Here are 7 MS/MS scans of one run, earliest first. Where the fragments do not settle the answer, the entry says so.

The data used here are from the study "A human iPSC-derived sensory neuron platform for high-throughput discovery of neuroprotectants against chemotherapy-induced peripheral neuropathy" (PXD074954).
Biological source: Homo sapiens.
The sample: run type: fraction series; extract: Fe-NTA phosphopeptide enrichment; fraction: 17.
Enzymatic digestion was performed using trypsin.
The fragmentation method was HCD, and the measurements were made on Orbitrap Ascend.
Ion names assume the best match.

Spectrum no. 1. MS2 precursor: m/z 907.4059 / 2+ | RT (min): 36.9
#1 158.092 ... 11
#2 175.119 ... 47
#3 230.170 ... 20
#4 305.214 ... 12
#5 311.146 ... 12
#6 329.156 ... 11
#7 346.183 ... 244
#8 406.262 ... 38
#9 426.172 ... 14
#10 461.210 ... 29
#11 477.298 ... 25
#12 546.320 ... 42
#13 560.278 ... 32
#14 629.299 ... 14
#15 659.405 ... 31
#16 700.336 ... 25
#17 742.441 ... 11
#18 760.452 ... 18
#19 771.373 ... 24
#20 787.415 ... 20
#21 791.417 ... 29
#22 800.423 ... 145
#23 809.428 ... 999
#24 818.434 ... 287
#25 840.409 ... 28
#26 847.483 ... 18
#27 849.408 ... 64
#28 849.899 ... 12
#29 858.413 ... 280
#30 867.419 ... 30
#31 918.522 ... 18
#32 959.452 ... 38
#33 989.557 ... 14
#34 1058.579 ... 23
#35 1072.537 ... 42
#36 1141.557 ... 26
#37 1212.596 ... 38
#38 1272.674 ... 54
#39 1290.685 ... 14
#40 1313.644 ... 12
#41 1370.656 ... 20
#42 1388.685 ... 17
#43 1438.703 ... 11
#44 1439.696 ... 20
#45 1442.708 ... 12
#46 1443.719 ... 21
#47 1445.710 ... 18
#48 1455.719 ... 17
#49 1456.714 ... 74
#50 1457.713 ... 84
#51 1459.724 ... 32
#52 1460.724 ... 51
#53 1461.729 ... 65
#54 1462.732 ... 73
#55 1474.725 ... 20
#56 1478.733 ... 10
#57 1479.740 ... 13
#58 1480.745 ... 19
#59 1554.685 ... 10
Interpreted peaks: 175.119 [y1], 346.183 [y3], 461.210 [y4], 560.278 [y5], 406.262 [b1], 477.298 [b2], 158.092 [y1-17], 329.156 [y3-17], 629.299 [y6-98], 700.336 [y7-98], 771.373 [y8-98], 426.172 [y8-18(2+)], 959.452 [y10-98], 1072.537 [y11-98], 546.320 [b3-98], 659.405 [b4-98], 760.452 [b5-98], 847.483 [b6-98], 918.522 [b7-98], 989.557 [b8-98], 1370.656 [b11-98], 305.214 [cleaved tag]
Putative IDs: {"(+304.21)-TAS(+79.97)LTSAAS(+79.97)VDGNR": "99%"}
Chemical formula: C61[13C]7H119N19[15N]2O32P2
Share of listed intensity explained: 22%
Protein match: Protein NDRG2 (NDRG2, Q9UN36)
Location: 330-343

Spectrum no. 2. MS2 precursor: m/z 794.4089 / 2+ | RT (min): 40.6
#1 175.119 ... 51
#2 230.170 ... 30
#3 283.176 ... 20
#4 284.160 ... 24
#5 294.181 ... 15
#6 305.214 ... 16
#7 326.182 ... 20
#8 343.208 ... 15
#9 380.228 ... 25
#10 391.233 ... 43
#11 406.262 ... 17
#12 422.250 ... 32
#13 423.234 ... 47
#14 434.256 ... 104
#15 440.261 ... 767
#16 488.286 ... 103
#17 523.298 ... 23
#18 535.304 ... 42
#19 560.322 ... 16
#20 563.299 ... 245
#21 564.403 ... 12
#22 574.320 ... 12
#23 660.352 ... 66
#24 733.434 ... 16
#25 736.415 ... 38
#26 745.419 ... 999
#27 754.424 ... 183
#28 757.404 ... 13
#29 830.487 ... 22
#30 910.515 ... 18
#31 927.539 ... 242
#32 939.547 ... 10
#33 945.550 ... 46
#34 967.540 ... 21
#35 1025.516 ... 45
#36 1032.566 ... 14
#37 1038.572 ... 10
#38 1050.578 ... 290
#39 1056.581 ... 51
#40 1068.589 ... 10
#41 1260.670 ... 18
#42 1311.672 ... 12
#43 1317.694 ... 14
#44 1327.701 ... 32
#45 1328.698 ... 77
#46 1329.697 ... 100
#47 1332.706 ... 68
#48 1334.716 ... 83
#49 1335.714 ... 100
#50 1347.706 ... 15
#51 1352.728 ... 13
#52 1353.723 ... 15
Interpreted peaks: 175.119 [y1], 343.208 [y3], 440.261 [y4], 1025.516 [y9], 434.256 [b1], 563.299 [b2], 660.352 [b3], 757.404 [b4], 967.540 [b6], 326.182 [y3-17], 422.250 [y4-18], 423.234 [y4-17], 523.298 [y5-98], 733.434 [y7-98], 830.487 [y8-98], 927.539 [y9-98], 1056.581 [y10-98], 1050.578 [b7-98], 406.262 [a1], 535.304 [a2], 939.547 [a6], 745.419 [prec-98(2+)], 305.214 [cleaved tag]
Putative IDs: {"(+304.21)-EEPPPLT(+79.97)PPAR": "99%"}
Chemical formula: C62[13C]7H112N15[15N]2O23P
Share of listed intensity explained: 73%
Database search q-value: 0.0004
Protein match: 182 kDa tankyrase-1-binding protein (TNKS1BP1, Q9C0C2)
Location: 125-135

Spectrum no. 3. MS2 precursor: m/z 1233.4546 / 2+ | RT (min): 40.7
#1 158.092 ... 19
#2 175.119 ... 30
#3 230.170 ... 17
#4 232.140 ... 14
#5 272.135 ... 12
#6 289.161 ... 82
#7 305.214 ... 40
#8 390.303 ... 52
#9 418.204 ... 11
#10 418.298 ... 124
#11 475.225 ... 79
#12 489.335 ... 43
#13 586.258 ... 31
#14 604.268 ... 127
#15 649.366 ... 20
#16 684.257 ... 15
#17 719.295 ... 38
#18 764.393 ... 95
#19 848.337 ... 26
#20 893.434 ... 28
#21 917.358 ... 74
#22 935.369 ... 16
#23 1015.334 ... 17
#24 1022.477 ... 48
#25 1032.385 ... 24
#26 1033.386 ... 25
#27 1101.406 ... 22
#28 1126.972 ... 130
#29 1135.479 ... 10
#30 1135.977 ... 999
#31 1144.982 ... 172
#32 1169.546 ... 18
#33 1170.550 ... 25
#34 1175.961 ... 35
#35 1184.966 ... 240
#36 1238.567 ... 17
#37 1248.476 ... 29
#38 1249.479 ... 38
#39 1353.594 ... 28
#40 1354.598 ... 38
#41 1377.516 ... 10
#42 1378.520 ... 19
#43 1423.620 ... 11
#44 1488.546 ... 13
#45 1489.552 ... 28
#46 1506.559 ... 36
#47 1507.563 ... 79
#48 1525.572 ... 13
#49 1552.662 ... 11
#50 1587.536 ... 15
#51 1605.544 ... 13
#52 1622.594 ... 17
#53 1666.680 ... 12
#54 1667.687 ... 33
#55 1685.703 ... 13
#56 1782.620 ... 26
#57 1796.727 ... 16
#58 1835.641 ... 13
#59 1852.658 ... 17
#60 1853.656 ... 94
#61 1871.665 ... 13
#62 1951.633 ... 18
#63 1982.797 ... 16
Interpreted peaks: 175.119 [y1], 232.140 [y2], 289.161 [y3], 418.204 [y4], 475.225 [y5], 604.268 [y6], 719.295 [y7], 848.337 [y8], 1015.334 [y9], 418.298 [b1], 489.335 [b2], 649.366 [b3], 764.393 [b4], 893.434 [b5], 1022.477 [b6], 1169.546 [b7], 158.092 [y1-17], 272.135 [y3-17], 586.258 [y6-18], 917.358 [y9-98], 1032.385 [y10-98], 1238.567 [b8-98], 1353.594 [b9-98], 390.303 [a1], 305.214 [cleaved tag], 1033.386 [y10-98 M+1], 1170.550 [b7 M+1], 1354.598 [b9-98 M+1]
Putative IDs: {"(+304.21)-IAC(+57.02)DEEFS(+79.97)DS(+79.97)EDEGEGGR": "99%"}
Chemical formula: C86[13C]7H143N23[15N]2O47P2S
Share of listed intensity explained: 34%
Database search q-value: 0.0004
Protein match: Histone deacetylase 2 (HDAC2, Q92769)
Location: 415-432

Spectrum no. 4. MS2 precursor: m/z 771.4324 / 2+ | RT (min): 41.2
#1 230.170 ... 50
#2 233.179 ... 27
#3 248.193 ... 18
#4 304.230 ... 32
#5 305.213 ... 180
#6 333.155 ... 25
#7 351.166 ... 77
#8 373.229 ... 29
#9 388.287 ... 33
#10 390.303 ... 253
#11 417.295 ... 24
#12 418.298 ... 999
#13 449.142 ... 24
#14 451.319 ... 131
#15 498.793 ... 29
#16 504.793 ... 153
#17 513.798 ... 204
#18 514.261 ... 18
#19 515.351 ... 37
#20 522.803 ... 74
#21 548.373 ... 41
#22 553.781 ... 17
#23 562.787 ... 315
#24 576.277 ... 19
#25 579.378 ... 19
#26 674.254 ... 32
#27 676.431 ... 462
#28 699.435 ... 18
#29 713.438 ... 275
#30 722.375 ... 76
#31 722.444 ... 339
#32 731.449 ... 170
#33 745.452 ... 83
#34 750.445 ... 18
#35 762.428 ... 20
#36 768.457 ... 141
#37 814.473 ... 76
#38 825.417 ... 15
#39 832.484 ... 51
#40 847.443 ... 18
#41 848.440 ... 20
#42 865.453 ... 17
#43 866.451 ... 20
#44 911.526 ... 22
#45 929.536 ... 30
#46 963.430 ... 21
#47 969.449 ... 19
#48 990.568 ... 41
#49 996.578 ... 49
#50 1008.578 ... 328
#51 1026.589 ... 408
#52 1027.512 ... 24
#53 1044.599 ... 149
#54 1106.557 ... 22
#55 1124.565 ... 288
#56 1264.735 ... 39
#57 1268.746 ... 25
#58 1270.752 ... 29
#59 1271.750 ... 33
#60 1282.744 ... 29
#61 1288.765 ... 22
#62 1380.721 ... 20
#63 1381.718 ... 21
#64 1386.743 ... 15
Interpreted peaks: 451.319 [y1], 579.378 [y2], 676.431 [y3], 1027.512 [y6], 514.261 [y6(2+)], 1124.565 [y7], 562.787 [y7(2+)], 418.298 [b1], 515.351 [b2], 699.435 [b4], 745.452 [y4-98], 825.417 [y4-18], 373.229 [y4-98(2+)], 832.484 [y5-98], 929.536 [y6-98], 1026.589 [y7-98], 1106.557 [y7-18], 513.798 [y7-98(2+)], 553.781 [y7-18(2+)], 768.457 [b5-98], 390.303 [a1], 722.444 [prec-98(2+)], 762.428 [prec-18(2+)], 449.142 [PPSS(+79.97) internal], 674.254 [PPSS(+79.97)PQ internal], 305.213 [cleaved tag]
Putative IDs: {"(+304.21)-LPPSS(+79.97)PQK(+304.21)": "99%"}
Chemical formula: C54[13C]14H115N12[15N]4O21P
Share of listed intensity explained: 66%
Protein match: SRC kinase signaling inhibitor 1 (SRCIN1, Q9C0H9)
Location: 470-477

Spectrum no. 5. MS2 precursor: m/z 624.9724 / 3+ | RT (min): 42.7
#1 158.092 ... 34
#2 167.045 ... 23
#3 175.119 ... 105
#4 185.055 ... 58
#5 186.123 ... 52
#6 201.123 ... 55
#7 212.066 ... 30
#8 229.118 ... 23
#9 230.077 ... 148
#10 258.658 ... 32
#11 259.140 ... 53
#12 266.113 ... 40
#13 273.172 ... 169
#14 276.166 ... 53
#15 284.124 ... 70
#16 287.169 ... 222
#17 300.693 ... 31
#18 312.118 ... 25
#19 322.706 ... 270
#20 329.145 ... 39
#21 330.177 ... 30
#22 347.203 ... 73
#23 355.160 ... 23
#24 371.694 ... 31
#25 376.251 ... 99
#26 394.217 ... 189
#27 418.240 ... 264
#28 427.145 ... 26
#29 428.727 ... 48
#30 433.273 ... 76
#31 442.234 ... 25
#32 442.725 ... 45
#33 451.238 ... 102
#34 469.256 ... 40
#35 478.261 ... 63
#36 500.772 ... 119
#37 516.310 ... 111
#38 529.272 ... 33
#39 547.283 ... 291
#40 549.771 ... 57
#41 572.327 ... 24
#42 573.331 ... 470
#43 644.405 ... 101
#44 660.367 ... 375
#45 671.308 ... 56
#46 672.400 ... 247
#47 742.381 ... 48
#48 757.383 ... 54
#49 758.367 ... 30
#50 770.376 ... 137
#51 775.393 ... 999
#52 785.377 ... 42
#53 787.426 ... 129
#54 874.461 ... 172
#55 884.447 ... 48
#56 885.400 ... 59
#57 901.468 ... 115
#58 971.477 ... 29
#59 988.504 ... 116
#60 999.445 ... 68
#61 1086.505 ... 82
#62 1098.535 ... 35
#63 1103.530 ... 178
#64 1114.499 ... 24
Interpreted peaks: 175.119 [y1], 276.166 [y2], 347.203 [y3], 418.240 [y4], 547.283 [y5], 660.367 [y6], 775.393 [y7], 874.461 [y8], 988.504 [y9], 1103.530 [y10], 376.251 [b1], 433.273 [b2], 671.308 [b4], 770.376 [b5], 885.400 [b6], 999.445 [b7], 158.092 [y1-17], 259.140 [y2-17], 330.177 [y3-17], 529.272 [y5-18], 757.383 [y7-18], 758.367 [y7-17], 428.727 [y8-18(2+)], 971.477 [y9-17], 1086.505 [y10-17], 516.310 [b3-98], 573.331 [b4-98], 672.400 [b5-98], 787.426 [b6-98], 901.468 [b7-98], 742.381 [a5], 201.123 [DL-28 internal], 229.118 [DL internal], 230.077 [DN internal], 329.145 [VDN internal]
Putative IDs: {"(+304.21)-AGT(+79.97)GVDNVDLEAATR": "99%"}
Chemical formula: C68[13C]7H127N20[15N]2O31P
Share of listed intensity explained: 71%
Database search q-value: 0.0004
Protein match: D-3-phosphoglycerate dehydrogenase (PHGDH, O43175)
Location: 76-90

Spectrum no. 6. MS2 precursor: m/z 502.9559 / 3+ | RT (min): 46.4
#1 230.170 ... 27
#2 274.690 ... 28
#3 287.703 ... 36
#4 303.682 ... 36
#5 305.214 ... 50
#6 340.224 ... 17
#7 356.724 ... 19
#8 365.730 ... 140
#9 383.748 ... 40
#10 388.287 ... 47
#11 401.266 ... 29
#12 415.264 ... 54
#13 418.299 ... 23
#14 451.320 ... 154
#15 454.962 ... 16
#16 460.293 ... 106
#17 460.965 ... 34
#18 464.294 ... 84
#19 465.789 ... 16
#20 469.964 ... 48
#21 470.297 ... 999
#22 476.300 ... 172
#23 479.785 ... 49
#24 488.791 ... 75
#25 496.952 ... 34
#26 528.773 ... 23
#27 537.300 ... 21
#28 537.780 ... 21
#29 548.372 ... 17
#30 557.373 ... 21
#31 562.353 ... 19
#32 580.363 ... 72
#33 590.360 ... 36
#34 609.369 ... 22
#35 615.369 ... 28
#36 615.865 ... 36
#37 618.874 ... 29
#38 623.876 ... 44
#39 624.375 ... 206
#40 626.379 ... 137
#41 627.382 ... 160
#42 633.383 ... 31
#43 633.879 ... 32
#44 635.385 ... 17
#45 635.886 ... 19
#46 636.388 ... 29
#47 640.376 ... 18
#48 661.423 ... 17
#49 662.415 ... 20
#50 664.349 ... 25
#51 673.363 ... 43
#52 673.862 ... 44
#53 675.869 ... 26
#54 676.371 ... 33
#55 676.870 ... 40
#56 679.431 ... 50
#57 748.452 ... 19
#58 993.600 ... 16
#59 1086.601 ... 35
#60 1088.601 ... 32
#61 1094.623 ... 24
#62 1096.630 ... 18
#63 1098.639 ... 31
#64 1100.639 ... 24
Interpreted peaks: 451.320 [y1], 580.363 [y2], 679.431 [y3], 418.299 [b1], 287.703 [b2(2+)], 528.773 [b6(2+)], 562.353 [y2-18], 661.423 [y3-18], 748.452 [y4-98], 557.373 [b2-17], 365.730 [b4-98(2+)], 415.264 [b5-98(2+)], 479.785 [b6-98(2+)], 470.297 [prec-98(3+)], 496.952 [prec-18(3+)], 305.214 [cleaved tag]
Putative IDs: {"(+304.21)-IRSS(+79.97)VEK(+304.21)": "80%", "(+304.21)-IRS(+79.97)SVEK(+304.21)": "20%"}
Protein match: Peptidyl-prolyl cis-trans isomerase G (PPIG, Q13427)
Location: 714-720

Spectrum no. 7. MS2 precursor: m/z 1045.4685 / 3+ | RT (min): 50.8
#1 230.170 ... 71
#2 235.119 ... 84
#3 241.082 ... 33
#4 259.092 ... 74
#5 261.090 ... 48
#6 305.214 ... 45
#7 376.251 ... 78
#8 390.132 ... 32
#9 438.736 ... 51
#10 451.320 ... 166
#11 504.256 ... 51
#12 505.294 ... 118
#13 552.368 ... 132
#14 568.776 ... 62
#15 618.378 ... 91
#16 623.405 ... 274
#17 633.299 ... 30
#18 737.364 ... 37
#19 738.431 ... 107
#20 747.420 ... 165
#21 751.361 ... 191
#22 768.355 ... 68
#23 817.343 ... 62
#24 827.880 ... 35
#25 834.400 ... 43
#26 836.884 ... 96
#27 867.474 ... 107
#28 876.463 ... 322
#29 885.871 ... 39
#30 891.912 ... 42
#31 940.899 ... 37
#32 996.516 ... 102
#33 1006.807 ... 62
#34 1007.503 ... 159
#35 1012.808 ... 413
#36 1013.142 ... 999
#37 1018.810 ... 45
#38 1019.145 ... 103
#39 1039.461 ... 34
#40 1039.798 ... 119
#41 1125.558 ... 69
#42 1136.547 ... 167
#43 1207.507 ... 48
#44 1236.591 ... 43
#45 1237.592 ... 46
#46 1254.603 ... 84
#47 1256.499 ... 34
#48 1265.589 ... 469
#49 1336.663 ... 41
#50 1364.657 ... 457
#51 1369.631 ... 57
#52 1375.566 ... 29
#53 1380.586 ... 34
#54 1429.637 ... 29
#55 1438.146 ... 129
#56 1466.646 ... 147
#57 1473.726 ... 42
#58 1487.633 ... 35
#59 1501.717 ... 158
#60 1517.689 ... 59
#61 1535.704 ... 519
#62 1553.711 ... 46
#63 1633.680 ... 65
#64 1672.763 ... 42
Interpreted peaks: 451.320 [y1], 552.368 [y2], 623.405 [y3], 738.431 [y4], 867.474 [y5], 996.516 [y6], 1125.558 [y7], 1254.603 [y8], 1369.631 [y9], 1633.680 [y11], 817.343 [y11(2+)], 885.871 [y12(2+)], 376.251 [b1], 505.294 [b2], 618.378 [b3], 747.420 [b4], 876.463 [b5], 1007.503 [b6], 1136.547 [b7], 1265.589 [b8], 1364.657 [b9], 1501.717 [b10], 751.361 [b10(2+)], 940.899 [b13(2+)], 1256.499 [b18(2+)], 1236.591 [y8-18], 1535.704 [y11-98], 768.355 [y11-98(2+)], 1672.763 [y12-98], 836.884 [y12-98(2+)], 834.400 [b12-98(2+)], 891.912 [b13-98(2+)], 1207.507 [b18-98(2+)], 1237.592 [a8], 1336.663 [a9], 1473.726 [a10], 1012.808 [prec-98(3+)], 1039.461 [prec-18(3+)], 1039.798 [prec-17(3+)], 235.119 [HP internal], 241.082 [EE-18 internal], 259.092 [EE internal], 261.090 [EM internal], 390.132 [EEM internal], 305.214 [cleaved tag], 1013.142 [prec-98(3+) M+1]
Putative IDs: {"(+304.21)-AELEEMEEVHPS(+79.97)DEEEEDATK(+304.21)": "99%"}
Chemical formula: C115[13C]14H203N26[15N]4O55PS
Share of listed intensity explained: 86%
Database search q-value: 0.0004
Protein match: Microtubule-associated protein 1A (MAP1A, P78559)
Location: 656-676